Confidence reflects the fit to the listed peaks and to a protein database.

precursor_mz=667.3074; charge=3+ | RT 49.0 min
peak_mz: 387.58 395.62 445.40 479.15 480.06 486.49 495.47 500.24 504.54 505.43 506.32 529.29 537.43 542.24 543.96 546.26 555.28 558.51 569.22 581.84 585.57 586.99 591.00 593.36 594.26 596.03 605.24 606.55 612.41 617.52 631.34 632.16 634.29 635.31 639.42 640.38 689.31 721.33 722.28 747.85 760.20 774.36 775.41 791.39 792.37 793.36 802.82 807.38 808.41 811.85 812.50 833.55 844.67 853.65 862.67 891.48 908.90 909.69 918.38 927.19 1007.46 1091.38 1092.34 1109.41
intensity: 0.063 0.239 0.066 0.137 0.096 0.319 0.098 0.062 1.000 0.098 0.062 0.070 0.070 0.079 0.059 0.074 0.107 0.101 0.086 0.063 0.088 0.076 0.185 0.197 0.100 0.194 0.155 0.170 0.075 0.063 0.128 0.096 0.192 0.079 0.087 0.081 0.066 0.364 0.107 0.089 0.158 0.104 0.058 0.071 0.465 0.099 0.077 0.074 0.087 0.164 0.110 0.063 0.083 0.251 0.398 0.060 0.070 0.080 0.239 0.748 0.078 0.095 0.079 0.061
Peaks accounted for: y5 634.29, y6 721.33, y7 792.37, y8 891.48, b10 1109.41, b10++ 555.28, b11++ 605.24, b14++ 747.85, b15++ 811.85, b16++ 862.67, b17++ 927.19, y7-H2O 774.36, b5-H2O 542.24, b6-H2O 689.31, b12-H2O++ 631.34, y5 isotope 635.31, y6 isotope 722.28, y7 isotope 793.36
Sequence: EQKSSFASEDVASKQTEE, 99%
Modifications: none
Chemical formula: C82H130N22O36
Calculated mass: 1998.9018 Da
Explained intensity: 37%
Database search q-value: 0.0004
From protein: Ran-specific GTPase-activating protein 1 (sbp1, Q09717)
Taxon: Schizosaccharomyces pombe
Measured neutral mass: 1998.900 Da
Order taken from the database: E1-D10

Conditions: Species of origin: Schizosaccharomyces pombe OY26. Experimental condition: strain: oy26; material: whole cell lysate; extract: in-gel digest with GluC. Proteins were digested with Glu-C. The instrument was LTQ Orbitrap Elite, and the fragmentation method was CID. Low-resolution MS/MS; allow 0.5 m/z on fragment masses.